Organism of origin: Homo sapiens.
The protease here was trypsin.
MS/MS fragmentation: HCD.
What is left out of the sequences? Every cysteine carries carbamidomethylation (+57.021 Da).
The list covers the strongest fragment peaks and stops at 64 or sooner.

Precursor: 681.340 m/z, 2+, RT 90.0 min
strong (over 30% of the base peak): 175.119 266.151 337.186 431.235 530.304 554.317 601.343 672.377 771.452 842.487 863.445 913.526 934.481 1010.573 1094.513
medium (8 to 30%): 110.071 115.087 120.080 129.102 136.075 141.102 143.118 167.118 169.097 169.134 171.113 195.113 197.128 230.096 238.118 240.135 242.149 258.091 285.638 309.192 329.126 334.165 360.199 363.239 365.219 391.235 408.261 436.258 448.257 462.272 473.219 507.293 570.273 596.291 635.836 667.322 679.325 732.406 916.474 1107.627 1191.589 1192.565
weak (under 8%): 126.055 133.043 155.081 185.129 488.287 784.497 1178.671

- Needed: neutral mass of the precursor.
  The neutral mass is 1360.665 Da, from (m/z − 1.00728) × 2.

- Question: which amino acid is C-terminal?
  Arginine, i.e. R.

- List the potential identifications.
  {"AVPCAMMLELAR": 0.99}

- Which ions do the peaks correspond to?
  934.48 y8
863.45 y7
175.12 y1
1094.51 y9
143.12 a2
171.11 b2
732.41 y6
596.29 y10²⁺
329.13 internal PCA
916.47 y8-H2O
133.04 imm. C(cam)
488.29 y4

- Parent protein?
  Glutaminyl-peptide cyclotransferase (QPCT, Q16769), residues 161 to 172.

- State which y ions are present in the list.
  y1, y4, y6, y7, y8, y9 and y10.

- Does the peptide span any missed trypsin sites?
  None were missed.